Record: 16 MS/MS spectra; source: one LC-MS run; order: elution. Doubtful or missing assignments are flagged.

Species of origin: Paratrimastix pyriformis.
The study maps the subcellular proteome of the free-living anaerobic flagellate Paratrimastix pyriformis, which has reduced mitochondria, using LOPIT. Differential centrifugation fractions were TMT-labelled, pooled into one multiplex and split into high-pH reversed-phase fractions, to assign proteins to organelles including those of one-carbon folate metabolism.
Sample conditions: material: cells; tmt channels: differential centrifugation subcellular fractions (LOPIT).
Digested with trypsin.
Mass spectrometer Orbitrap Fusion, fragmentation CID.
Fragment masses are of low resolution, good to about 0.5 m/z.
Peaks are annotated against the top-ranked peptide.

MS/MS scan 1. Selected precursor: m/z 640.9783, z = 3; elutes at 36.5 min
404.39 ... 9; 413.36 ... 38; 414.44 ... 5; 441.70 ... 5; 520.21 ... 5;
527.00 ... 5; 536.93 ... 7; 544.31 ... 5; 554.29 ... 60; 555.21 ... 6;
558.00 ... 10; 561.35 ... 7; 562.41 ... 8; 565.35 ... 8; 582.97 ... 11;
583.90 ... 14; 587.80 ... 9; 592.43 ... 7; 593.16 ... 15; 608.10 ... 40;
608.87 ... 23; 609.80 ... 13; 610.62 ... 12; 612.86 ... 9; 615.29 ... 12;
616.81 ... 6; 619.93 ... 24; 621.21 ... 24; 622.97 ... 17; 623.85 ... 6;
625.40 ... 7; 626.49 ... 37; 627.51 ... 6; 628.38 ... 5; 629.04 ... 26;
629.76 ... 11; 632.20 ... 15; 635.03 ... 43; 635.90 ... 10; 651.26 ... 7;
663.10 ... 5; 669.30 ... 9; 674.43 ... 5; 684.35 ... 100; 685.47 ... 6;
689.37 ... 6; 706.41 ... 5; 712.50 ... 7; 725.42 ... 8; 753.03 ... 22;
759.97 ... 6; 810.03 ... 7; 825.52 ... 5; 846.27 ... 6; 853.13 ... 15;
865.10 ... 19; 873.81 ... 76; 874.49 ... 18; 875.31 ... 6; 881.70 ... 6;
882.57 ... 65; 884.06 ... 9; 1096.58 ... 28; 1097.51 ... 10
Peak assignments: 554.29 = y4 | 669.30 = y5 | 413.36 = y6²⁺ | 562.41 = b3 | 725.42 = b4 | 1096.58 = b7 | 626.49 = b8²⁺ | 684.35 = b9²⁺ | 753.03 = b10²⁺ | 873.81 = b12²⁺ | 651.26 = y5-H2O | 404.39 = y6-H2O²⁺ | 544.31 = b3-H2O | 865.10 = b12-H2O²⁺ | 635.03 = p-H2O³⁺ | 555.21 = y4+i | 1097.51 = b7+i
Interpretation: [TMT6plex]-AC[Carbamidomethyl]TYQQDRDHIER (prob. 0.90)
Calculated monoisotopic mass: 1919.9111 Da; Bonds covered: 7 of 12

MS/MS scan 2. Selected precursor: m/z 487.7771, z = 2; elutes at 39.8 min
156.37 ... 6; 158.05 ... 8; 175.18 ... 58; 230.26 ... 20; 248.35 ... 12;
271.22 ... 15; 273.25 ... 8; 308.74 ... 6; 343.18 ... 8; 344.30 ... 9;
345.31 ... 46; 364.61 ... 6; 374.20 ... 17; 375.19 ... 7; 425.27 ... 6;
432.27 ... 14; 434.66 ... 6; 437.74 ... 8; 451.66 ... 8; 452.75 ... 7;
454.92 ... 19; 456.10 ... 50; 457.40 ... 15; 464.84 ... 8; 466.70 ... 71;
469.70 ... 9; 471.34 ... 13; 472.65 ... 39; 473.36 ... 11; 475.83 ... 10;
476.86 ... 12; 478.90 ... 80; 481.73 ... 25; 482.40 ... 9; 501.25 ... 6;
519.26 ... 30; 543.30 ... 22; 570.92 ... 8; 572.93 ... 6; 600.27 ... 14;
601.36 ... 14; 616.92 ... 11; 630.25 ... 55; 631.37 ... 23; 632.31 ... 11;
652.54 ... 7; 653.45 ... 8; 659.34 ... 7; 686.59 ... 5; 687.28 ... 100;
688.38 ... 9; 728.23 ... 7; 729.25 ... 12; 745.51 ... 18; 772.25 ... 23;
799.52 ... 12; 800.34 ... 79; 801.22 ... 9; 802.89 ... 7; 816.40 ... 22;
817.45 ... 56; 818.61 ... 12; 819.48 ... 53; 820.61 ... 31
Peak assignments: 175.18 = y1 | 456.10 = y4 | 543.30 = y5 | 630.25 = y6 | 345.31 = b1 | 432.27 = b2 | 519.26 = b3 | 687.28 = b5 | 800.34 = b6 | 158.05 = y1-NH3 | 271.22 = y2-NH3 | 501.25 = b3-H2O | 659.34 = a5 | 478.90 = p-H2O²⁺ | 631.37 = y6+i | 688.38 = b5+i | 801.22 = b6+i
Interpretation: [TMT6plex]-DSSPAIR (prob. 0.75) or none of these (prob. 0.25)

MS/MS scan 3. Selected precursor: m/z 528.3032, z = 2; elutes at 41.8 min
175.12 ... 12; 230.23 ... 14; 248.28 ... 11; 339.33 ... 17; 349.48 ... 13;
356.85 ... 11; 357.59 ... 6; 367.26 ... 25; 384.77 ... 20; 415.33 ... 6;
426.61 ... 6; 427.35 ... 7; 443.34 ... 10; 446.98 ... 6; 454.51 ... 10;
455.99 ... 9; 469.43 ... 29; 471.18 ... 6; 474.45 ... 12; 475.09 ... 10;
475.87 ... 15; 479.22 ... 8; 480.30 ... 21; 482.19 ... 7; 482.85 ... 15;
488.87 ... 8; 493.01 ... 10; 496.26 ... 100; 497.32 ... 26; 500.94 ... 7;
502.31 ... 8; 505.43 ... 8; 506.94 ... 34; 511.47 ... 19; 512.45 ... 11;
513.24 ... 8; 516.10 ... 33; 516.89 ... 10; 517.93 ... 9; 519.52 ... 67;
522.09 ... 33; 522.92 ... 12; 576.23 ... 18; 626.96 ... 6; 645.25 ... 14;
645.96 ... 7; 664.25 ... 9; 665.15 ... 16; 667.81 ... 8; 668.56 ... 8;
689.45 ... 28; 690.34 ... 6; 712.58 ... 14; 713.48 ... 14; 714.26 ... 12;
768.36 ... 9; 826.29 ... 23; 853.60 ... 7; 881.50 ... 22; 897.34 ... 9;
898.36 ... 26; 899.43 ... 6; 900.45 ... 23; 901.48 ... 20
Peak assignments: 175.12 = y1 | 576.23 = y5 | 689.45 = y6 | 367.26 = b1 | 480.30 = b2 | 768.36 = b5 | 881.50 = b6 | 339.33 = a1 | 853.60 = a6 | 519.52 = p-H2O²⁺ | 690.34 = y6+i
Interpretation: [TMT6plex]-HLGC[Carbamidomethyl]ALR (prob. 0.80) or none of these (prob. 0.20)

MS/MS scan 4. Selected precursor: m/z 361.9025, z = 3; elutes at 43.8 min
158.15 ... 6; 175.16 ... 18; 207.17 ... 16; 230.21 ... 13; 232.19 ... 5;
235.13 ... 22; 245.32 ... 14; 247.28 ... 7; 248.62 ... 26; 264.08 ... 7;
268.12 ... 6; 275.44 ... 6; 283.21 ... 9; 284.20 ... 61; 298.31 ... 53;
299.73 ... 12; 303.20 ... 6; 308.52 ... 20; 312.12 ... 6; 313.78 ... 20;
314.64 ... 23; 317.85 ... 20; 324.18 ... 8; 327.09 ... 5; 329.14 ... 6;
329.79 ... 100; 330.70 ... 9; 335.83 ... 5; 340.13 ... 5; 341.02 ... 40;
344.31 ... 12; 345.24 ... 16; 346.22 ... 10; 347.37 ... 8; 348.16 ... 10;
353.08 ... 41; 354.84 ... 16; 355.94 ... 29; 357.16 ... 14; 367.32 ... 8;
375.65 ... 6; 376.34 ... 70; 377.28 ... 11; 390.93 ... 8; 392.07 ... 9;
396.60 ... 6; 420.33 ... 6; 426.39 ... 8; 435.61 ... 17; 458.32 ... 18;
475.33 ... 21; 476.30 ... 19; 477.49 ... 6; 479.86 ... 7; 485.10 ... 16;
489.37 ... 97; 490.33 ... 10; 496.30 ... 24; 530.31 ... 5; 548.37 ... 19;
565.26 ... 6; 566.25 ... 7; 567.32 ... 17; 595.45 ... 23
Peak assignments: -
Interpretation: no confident match

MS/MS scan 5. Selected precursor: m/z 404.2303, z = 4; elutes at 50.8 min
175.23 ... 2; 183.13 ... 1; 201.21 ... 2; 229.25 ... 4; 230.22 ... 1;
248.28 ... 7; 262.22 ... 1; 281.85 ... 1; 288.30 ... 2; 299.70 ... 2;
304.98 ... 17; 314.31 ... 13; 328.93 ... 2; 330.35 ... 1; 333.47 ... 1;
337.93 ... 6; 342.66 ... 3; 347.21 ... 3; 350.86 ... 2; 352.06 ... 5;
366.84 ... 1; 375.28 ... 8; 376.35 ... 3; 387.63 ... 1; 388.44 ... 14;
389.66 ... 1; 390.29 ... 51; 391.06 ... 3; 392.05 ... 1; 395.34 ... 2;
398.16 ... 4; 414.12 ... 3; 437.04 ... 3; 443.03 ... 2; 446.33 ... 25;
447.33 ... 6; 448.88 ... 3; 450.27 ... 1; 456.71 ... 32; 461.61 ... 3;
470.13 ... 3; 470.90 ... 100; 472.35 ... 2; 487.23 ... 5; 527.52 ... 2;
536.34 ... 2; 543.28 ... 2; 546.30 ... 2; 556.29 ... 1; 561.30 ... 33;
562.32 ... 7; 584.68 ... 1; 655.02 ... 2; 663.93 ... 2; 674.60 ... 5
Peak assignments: -
Interpretation: no reliable match

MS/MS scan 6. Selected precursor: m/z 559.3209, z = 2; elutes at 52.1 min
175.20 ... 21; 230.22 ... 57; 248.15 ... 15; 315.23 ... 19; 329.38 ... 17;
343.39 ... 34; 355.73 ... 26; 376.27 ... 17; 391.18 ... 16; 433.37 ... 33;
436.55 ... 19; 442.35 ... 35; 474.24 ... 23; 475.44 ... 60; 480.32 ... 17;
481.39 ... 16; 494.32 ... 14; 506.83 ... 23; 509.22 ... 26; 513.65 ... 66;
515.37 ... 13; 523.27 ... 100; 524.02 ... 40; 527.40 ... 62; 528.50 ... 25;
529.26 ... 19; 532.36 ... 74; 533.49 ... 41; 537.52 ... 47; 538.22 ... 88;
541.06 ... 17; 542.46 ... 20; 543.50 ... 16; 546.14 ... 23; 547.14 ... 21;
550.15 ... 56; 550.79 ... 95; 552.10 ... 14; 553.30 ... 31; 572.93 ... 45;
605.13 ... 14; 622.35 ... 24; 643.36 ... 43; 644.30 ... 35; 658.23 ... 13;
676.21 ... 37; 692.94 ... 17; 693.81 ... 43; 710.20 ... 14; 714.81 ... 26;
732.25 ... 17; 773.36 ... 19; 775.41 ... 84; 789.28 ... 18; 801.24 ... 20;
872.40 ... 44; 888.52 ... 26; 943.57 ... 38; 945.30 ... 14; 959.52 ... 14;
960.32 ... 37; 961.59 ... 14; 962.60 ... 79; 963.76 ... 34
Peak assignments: 175.20 = y1 | 605.13 = y5 | 676.21 = y6 | 775.41 = y7 | 343.39 = b1 | 442.35 = b2 | 872.40 = b6 | 943.57 = b7 | 315.23 = a1 | 550.15 = p-H2O²⁺
Interpretation: [TMT6plex]-LVAQC[Carbamidomethyl]AAR (prob. 0.80) or none of these (prob. 0.20)

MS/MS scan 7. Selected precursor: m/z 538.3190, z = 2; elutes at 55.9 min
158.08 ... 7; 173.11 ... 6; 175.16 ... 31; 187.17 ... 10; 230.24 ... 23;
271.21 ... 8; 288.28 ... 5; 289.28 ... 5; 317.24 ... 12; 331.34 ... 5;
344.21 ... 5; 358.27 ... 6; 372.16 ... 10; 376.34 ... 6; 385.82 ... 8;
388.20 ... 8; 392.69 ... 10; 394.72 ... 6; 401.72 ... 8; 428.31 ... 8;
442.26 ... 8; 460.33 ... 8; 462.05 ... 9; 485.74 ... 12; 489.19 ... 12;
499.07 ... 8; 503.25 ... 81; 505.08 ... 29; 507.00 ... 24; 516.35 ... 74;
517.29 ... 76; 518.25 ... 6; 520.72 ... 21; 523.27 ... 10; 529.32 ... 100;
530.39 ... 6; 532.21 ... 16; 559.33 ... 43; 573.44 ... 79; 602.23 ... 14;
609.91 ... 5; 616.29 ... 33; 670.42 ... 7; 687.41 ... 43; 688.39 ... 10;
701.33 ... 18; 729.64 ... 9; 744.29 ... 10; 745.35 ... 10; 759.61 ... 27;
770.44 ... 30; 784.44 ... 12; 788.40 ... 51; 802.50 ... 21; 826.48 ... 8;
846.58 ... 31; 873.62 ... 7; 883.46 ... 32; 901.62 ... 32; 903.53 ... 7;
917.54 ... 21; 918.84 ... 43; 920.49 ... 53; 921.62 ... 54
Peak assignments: 175.16 = y1 | 573.44 = y5 | 688.39 = y6 | 745.35 = y7 | 331.34 = b1 | 388.20 = b2 | 503.25 = b3 | 602.23 = b4 | 701.33 = b5 | 802.50 = b6 | 901.62 = b7 | 158.08 = y1-NH3 | 358.27 = y3-NH3 | 670.42 = y6-H2O | 784.44 = b6-H2O | 873.62 = a7 | 529.32 = p-H2O²⁺
Interpretation: [TMT6plex]-TGDVVTVR (prob. 0.95)
Calculated monoisotopic mass: 1074.6236 Da; Bonds covered: 7 of 7

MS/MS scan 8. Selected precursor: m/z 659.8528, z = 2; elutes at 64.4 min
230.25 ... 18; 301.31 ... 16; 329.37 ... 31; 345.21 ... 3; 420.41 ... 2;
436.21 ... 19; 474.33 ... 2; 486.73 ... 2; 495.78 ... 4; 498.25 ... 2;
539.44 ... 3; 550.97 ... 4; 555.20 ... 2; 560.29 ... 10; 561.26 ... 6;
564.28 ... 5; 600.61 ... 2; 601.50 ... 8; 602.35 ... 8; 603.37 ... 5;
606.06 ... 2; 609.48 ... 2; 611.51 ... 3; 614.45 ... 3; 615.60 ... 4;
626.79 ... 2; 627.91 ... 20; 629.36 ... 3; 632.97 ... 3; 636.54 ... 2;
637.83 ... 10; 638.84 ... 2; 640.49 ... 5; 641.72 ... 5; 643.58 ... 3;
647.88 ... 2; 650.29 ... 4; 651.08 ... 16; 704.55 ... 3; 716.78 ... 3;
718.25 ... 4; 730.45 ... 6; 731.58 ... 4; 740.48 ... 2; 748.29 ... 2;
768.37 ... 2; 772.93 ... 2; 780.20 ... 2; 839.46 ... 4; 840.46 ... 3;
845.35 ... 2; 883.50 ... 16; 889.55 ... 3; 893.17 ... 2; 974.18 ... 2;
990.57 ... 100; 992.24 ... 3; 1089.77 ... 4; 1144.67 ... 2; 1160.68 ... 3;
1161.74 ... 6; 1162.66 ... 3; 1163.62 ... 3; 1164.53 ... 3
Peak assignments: 436.21 = y3 | 990.57 = y8 | 495.78 = y8²⁺ | 329.37 = b1 | 539.44 = b3 | 640.49 = b4 | 883.50 = b6 | 1144.67 = b8 | 301.31 = a1 | 651.08 = p-H2O²⁺
Interpretation: [TMT6plex]-VPLTQDC[Carbamidomethyl]TR (prob. 0.90)
Calculated monoisotopic mass: 1317.6914 Da; Bonds covered: 5 of 8

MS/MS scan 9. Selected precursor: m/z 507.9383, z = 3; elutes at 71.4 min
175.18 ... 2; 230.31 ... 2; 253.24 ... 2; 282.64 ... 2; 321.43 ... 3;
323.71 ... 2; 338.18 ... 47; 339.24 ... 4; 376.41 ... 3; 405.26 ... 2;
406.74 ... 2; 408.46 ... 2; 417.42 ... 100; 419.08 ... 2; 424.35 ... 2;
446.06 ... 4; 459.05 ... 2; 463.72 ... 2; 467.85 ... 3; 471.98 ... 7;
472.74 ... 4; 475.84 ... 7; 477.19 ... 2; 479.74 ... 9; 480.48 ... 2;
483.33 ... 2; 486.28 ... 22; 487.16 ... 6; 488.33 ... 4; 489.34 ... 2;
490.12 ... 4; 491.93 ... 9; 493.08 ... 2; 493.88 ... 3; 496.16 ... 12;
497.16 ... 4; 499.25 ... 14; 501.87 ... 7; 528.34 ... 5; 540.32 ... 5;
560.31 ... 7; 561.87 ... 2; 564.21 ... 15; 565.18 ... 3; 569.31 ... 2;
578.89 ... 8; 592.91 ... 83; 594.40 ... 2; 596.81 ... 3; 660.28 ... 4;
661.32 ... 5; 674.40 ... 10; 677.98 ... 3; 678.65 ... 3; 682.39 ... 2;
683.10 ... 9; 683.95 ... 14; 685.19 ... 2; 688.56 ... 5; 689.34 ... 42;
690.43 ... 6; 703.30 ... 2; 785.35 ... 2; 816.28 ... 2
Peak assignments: 175.18 = y1 | 338.18 = y2 | 564.21 = y4 | 417.42 = y6²⁺ | 560.31 = b3 | 689.34 = b4 | 479.74 = b6²⁺ | 528.34 = b7²⁺ | 592.91 = b8²⁺ | 674.40 = b9²⁺ | 565.18 = y4+i | 690.43 = b4+i
Interpretation: [TMT6plex]-GSWELRPEYR (prob. 0.75) or none of these (prob. 0.25)

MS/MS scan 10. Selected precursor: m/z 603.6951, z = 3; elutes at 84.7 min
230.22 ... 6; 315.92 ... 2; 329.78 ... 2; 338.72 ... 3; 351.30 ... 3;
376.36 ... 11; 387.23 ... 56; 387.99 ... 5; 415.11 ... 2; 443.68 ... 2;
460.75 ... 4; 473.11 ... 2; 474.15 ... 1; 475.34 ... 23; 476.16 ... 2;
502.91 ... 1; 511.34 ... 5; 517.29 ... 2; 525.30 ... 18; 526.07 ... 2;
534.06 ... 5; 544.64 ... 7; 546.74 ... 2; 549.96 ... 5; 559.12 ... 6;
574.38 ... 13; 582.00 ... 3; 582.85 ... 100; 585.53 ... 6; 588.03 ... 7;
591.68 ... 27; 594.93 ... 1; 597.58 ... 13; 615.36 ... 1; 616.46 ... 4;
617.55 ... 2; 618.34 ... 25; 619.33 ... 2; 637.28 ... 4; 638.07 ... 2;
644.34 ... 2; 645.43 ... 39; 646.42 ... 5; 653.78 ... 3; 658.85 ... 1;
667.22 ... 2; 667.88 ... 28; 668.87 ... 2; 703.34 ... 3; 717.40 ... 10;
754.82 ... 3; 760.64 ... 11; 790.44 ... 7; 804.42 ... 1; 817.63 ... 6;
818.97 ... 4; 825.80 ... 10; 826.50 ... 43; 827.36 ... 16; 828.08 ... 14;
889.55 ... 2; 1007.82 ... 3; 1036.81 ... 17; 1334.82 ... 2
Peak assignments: -
Interpretation: not identified

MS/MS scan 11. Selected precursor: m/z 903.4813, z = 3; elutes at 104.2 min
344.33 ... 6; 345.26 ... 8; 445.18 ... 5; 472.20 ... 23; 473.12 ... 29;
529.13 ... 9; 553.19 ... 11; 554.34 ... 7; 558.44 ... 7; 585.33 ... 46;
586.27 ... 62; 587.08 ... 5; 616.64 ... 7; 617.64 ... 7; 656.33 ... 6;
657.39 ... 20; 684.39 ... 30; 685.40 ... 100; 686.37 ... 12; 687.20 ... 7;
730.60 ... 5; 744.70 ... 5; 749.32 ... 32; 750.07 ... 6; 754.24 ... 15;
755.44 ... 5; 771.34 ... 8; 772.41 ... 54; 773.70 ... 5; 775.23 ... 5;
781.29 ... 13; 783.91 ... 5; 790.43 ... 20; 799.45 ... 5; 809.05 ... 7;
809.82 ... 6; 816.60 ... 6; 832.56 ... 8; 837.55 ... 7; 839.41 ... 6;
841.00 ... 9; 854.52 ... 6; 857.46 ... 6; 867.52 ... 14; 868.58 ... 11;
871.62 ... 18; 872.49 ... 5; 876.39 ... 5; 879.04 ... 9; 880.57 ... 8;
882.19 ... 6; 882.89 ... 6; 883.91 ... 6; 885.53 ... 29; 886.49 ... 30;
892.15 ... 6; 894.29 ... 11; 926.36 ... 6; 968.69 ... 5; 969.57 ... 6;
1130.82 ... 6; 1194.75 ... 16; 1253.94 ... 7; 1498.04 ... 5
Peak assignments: -
Interpretation: unassigned

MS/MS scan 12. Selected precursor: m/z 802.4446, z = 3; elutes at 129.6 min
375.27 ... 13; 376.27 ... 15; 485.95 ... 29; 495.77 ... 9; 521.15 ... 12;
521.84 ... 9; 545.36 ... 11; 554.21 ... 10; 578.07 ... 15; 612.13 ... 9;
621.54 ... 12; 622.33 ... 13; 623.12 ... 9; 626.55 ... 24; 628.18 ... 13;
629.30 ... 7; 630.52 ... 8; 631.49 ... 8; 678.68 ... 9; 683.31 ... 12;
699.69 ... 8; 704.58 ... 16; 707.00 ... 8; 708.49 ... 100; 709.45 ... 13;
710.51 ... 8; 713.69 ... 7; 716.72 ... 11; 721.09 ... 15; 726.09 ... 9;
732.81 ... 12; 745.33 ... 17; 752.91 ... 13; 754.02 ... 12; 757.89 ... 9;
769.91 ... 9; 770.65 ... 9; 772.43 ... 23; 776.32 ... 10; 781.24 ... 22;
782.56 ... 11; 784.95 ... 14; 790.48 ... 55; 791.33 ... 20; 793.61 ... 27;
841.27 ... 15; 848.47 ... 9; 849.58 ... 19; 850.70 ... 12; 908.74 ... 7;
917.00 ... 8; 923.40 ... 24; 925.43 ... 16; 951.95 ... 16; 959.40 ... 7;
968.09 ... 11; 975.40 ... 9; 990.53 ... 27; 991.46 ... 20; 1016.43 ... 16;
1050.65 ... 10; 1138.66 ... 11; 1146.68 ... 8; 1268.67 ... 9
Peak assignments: 375.27 = y3 | 545.36 = y5 | 990.53 = y9 | 626.55 = y11²⁺ | 968.09 = y18²⁺ | 1268.67 = b10 | 849.58 = b14²⁺ | 908.74 = y17-H2O²⁺ | 683.31 = y12²⁺ or b4-NH3 | 708.49 = y6 or b11²⁺ | 991.46 = y9+i
Interpretation: [TMT6plex]-LQTQAQAALNFPNAYGLTVR (prob. 0.90)
Calculated monoisotopic mass: 2404.3066 Da; Bonds covered: 7 of 19

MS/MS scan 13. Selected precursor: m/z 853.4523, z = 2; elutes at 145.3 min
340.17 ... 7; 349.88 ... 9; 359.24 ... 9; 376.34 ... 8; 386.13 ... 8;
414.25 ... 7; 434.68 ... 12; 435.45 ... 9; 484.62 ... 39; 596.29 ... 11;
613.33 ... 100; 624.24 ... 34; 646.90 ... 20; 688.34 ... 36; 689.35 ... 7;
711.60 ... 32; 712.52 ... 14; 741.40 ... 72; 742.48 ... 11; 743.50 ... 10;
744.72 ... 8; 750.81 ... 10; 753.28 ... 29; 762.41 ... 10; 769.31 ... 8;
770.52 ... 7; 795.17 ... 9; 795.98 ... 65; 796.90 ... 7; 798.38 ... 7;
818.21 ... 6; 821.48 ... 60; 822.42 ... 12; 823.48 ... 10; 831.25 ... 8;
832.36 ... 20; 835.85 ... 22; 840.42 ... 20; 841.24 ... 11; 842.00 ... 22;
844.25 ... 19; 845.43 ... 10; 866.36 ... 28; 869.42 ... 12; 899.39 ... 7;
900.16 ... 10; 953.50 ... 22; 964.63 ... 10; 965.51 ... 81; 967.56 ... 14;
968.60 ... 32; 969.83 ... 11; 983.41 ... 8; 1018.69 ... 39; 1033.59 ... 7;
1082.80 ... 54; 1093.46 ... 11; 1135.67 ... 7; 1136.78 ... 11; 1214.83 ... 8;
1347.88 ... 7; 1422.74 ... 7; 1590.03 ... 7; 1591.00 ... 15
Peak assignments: -
Interpretation: not identified

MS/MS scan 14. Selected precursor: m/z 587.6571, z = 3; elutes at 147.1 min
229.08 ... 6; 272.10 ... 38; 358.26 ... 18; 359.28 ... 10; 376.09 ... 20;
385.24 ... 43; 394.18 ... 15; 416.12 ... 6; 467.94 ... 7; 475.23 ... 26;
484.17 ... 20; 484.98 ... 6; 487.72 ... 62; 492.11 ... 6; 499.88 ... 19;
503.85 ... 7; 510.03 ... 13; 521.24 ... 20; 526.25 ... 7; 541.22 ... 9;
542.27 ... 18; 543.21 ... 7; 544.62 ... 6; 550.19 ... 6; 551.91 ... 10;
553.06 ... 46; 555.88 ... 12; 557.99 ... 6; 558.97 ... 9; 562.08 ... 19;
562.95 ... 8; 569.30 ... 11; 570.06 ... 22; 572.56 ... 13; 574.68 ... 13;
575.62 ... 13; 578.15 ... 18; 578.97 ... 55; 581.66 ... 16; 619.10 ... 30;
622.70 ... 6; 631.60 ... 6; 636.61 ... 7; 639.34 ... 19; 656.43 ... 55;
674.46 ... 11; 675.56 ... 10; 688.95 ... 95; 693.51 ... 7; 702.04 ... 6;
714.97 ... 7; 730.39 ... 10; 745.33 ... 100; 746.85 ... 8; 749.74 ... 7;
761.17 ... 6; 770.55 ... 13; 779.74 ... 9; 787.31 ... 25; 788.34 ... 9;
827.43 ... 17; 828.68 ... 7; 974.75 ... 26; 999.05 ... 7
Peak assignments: -
Interpretation: no confident match

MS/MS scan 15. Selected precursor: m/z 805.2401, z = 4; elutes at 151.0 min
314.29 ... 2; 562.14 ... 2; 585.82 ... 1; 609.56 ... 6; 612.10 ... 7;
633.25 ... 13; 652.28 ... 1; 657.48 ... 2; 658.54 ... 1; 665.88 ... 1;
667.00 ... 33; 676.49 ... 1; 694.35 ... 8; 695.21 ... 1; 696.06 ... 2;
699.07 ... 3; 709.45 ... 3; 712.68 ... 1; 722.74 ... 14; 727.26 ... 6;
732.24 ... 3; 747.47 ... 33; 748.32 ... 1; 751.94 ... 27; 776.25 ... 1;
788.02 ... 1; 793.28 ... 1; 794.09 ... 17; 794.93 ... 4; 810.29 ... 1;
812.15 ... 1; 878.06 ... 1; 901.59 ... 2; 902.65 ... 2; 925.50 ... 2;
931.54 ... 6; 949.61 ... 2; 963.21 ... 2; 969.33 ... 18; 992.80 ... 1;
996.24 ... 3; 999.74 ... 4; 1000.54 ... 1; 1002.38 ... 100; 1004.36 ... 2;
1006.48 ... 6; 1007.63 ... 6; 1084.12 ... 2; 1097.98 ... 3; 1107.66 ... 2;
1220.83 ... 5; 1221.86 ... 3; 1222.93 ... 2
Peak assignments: -
Interpretation: no peptide assigned

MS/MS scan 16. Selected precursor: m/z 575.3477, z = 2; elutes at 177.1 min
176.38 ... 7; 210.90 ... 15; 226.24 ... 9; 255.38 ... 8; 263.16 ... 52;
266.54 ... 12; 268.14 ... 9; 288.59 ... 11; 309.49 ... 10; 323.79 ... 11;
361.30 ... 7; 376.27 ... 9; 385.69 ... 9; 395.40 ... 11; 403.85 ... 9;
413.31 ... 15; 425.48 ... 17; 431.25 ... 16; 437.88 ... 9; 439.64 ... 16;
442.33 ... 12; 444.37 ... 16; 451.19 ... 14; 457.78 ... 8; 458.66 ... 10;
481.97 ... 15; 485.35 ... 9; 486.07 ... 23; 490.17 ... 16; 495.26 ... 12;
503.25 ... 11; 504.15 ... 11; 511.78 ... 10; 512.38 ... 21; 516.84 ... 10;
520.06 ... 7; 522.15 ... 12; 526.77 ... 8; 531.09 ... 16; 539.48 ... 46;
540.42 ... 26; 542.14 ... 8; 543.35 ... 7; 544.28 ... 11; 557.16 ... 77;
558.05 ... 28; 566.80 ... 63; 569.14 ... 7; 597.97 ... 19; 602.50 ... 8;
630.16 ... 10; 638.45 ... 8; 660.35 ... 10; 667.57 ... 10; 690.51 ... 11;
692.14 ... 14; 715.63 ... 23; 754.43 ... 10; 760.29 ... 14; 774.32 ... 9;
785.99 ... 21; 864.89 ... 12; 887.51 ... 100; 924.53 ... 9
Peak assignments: -
Interpretation: unidentified